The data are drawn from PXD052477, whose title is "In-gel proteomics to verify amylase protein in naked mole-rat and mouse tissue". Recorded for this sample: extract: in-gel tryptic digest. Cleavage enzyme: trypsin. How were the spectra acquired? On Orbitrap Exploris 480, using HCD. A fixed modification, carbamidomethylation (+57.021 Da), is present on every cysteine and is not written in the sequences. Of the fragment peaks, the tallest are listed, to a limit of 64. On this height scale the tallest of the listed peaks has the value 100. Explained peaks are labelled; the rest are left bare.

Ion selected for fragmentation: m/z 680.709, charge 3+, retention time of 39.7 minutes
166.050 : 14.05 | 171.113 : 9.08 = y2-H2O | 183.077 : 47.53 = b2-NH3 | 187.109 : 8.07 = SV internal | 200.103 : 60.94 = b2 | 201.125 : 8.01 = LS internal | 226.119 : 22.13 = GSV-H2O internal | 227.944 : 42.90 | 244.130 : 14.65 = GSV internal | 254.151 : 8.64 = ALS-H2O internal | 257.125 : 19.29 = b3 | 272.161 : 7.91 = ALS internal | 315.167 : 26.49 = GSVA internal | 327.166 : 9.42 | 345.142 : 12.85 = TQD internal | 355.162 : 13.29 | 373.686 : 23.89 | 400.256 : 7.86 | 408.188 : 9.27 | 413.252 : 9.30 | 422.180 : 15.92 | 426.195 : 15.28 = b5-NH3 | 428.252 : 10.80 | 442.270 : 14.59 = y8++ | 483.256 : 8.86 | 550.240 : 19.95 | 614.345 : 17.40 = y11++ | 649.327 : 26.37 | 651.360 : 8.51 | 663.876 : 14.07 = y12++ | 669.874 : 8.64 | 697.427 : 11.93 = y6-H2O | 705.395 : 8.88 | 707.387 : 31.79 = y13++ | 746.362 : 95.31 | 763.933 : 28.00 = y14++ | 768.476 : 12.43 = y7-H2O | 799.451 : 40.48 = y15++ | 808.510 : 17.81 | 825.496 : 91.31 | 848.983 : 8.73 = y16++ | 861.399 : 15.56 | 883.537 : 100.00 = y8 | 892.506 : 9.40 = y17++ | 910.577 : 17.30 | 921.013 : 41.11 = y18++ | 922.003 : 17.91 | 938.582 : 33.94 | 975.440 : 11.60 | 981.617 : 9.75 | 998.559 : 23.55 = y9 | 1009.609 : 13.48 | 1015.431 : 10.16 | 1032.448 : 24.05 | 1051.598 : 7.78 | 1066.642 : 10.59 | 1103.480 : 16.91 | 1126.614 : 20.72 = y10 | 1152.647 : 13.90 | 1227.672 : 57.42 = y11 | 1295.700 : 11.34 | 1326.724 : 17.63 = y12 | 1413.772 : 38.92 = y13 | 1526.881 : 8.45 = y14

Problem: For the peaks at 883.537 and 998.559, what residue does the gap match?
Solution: The gap equals 115.022 and corresponds to aspartate (D), which has a residue mass of 115.027.

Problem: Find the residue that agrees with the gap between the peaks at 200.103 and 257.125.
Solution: A residue mass of 57.021, that of glycine (G), matches the observed gap of 57.022.

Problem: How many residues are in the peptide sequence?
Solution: A total of 20 residues.

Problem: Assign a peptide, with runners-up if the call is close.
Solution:
1. AQGSVALSVTQDPARKELLG (0.99)

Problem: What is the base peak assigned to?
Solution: Ion: y8. m/z: 883.537. Corresponds to the last 8 residues (PARKELLG), charge 1+.

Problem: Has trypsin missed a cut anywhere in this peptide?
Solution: The sequence shows 2: after R15 and K16.

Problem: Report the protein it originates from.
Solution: 3-hydroxyanthranilate 3,4-dioxygenase (Haao, A0AAX6NY29, Heterocephalus glaber), residues 267 to 286.

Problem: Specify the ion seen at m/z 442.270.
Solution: The identity of the m/z 442.270 peak is y8++: the last 8 residues (PARKELLG), charge 2+.